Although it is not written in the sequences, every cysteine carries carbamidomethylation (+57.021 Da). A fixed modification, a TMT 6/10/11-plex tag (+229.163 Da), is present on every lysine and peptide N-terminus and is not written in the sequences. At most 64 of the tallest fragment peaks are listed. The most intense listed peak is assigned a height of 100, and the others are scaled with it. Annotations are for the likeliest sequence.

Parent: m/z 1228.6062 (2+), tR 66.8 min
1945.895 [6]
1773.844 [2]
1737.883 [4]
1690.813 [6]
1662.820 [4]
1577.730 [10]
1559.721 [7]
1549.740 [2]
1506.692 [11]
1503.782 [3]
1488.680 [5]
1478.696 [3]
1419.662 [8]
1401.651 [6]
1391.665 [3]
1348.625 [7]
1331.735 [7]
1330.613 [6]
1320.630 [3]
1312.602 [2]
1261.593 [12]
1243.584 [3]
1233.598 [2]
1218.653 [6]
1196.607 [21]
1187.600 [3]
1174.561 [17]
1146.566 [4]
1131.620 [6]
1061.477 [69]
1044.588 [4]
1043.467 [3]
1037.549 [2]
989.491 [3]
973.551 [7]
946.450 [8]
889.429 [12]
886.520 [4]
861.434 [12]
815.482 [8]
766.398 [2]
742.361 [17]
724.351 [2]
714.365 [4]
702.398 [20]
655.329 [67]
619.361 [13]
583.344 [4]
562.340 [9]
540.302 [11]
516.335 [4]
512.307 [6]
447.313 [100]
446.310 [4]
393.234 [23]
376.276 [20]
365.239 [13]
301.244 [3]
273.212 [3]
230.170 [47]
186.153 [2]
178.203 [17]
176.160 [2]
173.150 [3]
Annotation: y1 at 376.28; y2 at 447.31; y3 at 562.34; y4 at 619.36; y5 at 766.40; y8 at 1037.55; b1 at 393.23; b2 at 540.30; b3 at 655.33; b4 at 742.36; b5 at 889.43; b6 at 946.45; b7 at 1061.48; b8 at 1174.56; b9 at 1261.59; b10 at 1348.63; b11 at 1419.66; b12 at 1506.69; b13 at 1577.73; b14 at 1690.81; y5-CH4SO at 702.40; y6-CH4SO at 815.48; y7-CH4SO at 886.52; y8-CH4SO at 973.55; y9-CH4SO at 1044.59; y10-CH4SO at 1131.62; y11-CH4SO at 1218.65; y12-CH4SO at 1331.74; y14-CH4SO at 1503.78; y16-CH4SO at 1737.88; b4-H2O at 724.35; b7-H2O at 1043.47; b9-H2O at 1243.58; b10-H2O at 1330.61; b11-H2O at 1401.65; b12-H2O at 1488.68; b13-H2O at 1559.72; b15-CH4SO at 1773.84; b17-CH4SO at 1945.90; a1 at 365.24; a2 at 512.31; a4 at 714.37; a5 at 861.43; a8 at 1146.57; a9 at 1233.60; a10 at 1320.63; a11 at 1391.67; a12 at 1478.70; a13 at 1549.74; a14 at 1662.82; p-CH4SO^2+ at 1196.61; intact tag at 230.17
Hits:
1. YFDSFGDLSSASAIM(+15.99)GN(+0.98)AK 99%
Mods: oxidation on M15 and deamidation on N17; Formula: C103[13C]8H168N22[15N]2O36S; Theoretical neutral mass: 2455.1983 Da; Precursor mass error: -0.2 ppm; Intensity explained: 93%; Bonds covered: 18 of 18; Measured neutral mass: 2455.198 Da

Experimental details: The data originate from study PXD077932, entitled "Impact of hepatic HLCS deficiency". Source species: Mus musculus. Conditions of this sample: run type: fraction series; material: liver; genotype: Hlcs floxed; time: 24 h fasted; tmt mix: eGFP-injected control and iCre-injected Hlcs liver knockout; fraction: 6. Proteins were cut into peptides with trypsin. The peptide ions were fragmented by HCD; the mass spectrometer was Orbitrap Fusion Lumos.